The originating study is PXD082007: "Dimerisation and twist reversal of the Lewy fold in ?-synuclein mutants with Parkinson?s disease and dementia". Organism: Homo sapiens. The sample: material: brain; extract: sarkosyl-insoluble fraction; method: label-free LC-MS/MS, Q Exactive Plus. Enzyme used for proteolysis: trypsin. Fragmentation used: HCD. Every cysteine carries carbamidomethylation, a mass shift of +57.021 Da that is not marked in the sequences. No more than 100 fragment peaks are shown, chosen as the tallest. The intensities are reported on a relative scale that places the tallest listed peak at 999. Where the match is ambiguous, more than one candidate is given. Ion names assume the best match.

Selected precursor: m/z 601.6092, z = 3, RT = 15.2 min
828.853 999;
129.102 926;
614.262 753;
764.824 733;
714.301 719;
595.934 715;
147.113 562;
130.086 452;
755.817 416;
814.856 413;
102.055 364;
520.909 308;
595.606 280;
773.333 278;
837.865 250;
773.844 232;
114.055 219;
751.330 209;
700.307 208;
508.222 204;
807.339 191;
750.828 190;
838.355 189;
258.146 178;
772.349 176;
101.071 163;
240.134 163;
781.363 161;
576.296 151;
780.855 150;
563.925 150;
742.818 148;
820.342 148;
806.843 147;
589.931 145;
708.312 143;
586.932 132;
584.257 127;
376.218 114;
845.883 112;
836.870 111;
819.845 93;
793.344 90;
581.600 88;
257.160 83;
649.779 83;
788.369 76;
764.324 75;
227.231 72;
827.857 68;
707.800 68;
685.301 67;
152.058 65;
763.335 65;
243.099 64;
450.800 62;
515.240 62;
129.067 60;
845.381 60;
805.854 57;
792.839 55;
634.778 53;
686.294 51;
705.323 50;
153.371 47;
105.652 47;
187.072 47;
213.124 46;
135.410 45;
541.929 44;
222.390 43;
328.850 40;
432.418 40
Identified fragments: y1 (147.113) | y3 (376.218) | y5 (576.296) | y7 (788.369) | y14++ (780.855) | y14+++ (520.909) | y15++ (845.381) | y15+++ (563.925) | b1 (114.055) | b2 (243.099) | b9++ (508.222) | b11++ (614.262) | b12++ (649.779) | b13++ (714.301) | b14++ (764.824) | b15++ (828.853) | y1-H2O (129.102) | y1-NH3 (130.086) | y2-H2O (257.160) | y2-NH3 (258.146) | y14-NH3++ (772.349) | y15-NH3++ (836.870) | b14-H2O++ (755.817) | b15-H2O++ (819.845) | b15-NH3++ (820.342) | precursor-H2O+++ (595.606) | precursor-NH3+++ (595.934) | int. EG (187.072) | Q immonium (101.071) | E immonium (102.055) | y14++ M+1 (781.363) | y15++ M+1 (845.883)
Match: (ac)-AEGGGCRERPDAETQK (confidence 99%)
Modified residues: acetylation on the N-terminus
Molecular formula: C70H115N25O29S
Precursor error: +2.5 ppm
Bonds covered: 8 of 15
Source protein: Ubiquitin carboxyl-terminal hydrolase 4 (USP4, Q13107)
Location: 2-17
Measured neutral mass: 1801.806 Da
Order taken from the database: G3-R9, P10-D11